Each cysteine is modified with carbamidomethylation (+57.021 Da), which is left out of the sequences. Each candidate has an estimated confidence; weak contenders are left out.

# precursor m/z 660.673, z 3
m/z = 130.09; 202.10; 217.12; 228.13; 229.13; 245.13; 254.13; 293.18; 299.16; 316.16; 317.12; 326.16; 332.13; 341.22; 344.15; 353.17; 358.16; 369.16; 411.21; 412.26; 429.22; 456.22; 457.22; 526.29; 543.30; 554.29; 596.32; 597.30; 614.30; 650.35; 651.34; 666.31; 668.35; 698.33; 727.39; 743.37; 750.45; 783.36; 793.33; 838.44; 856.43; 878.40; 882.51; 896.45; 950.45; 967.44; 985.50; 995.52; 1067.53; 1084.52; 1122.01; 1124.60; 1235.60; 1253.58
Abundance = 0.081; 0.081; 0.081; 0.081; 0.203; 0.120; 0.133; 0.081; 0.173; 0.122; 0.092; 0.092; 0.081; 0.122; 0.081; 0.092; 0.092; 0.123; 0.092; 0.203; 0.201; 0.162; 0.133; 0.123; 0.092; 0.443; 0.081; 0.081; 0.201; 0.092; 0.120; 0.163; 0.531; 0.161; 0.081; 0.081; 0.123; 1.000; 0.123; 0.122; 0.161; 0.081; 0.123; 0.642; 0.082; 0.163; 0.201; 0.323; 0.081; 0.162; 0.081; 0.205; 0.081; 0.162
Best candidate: SDLLNALEEVIDNPFYK
Probability correct: 0.99
Mods: none
Elemental formula: C90H138N20O30
Theoretical neutral mass: 1978.9888 Da
Explained intensity: 49%
Bond coverage: 8 of 16
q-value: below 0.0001
Protein match: UDP-glucuronosyltransferase (Ugt2b36, Q3UEP4)
Position in protein: 424-440
Protein's organism: Mus musculus
Peak assignments: {"y6": 783.36, "y7": 896.45, "y5": 668.35, "y4": 554.29, "y8": 995.52, "y3(2+)": 229.13, "b9": 985.50, "y10": 1253.58, "b8": 856.43, "b8-H2O": 838.44, "PF internal": 245.13, "y5-NH3(2+)": 326.16, "b6-NH3": 597.30, "b7": 727.39, "b10-NH3": 1067.53, "y10-H2O": 1235.60}

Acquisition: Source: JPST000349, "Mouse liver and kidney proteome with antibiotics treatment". The specimen is from Mus musculus. Liver and kidney membrane fractions (crude and plasma membrane), digested and analysed on a TripleTOF 5600 in information-dependent acquisition mode. Enzyme: trypsin. Source instrument: TripleTOF 5600.